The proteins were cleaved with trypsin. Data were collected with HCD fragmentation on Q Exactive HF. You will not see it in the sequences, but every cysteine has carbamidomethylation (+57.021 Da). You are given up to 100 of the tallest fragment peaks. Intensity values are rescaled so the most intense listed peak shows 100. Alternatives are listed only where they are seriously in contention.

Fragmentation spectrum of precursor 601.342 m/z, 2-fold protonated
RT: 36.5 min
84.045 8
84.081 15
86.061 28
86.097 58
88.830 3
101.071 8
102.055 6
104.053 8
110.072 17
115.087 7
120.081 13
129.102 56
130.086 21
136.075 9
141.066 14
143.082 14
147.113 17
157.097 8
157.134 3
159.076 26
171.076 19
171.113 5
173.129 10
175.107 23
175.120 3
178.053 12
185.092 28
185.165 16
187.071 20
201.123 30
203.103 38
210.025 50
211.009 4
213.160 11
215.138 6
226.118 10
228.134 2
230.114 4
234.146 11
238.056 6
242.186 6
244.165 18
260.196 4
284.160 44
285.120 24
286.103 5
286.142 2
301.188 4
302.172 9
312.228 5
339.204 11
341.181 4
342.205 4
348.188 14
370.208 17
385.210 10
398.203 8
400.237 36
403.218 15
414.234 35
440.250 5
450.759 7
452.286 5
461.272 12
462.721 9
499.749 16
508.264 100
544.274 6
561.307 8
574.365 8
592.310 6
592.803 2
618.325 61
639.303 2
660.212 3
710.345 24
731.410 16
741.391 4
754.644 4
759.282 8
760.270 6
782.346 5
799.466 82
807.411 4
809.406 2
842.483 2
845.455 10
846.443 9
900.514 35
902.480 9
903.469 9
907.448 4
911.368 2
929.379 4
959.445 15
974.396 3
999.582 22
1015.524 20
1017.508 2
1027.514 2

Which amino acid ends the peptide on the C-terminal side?
That is lysine (K).

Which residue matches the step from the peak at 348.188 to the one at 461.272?
The difference is 113.084, which corresponds to leucine or isoleucine (L/I), residue mass 113.084.

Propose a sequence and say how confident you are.
TTVTPQIINSK (confidence 99%)

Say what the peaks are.
147.113 = y(1) | 234.146 = y(2) | 348.188 = y(3) | 461.272 = y(4) | 799.466 = y(7) | 400.237 = y(7)++ | 900.514 = y(8) | 450.759 = y(8)++ | 999.582 = y(9) | 203.103 = b(2) | 302.172 = b(3) | 403.218 = b(4) | 129.102 = y(1)-H2O | 130.086 = y(1)-NH3 | 185.092 = b(2)-H2O | 284.160 = b(3)-H2O | 385.210 = b(4)-H2O | 175.107 = a(2) | 339.204 = internal PQI | 440.250 = internal TPQI | 452.286 = internal PQII | 84.045 = immonium Q-NH3 | 84.081 = immonium K-NH3 | 86.097 = immonium L/I | 101.071 = immonium Q

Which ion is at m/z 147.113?
What appears at m/z 147.113 is y(1), namely the last residue (K), charge 1+.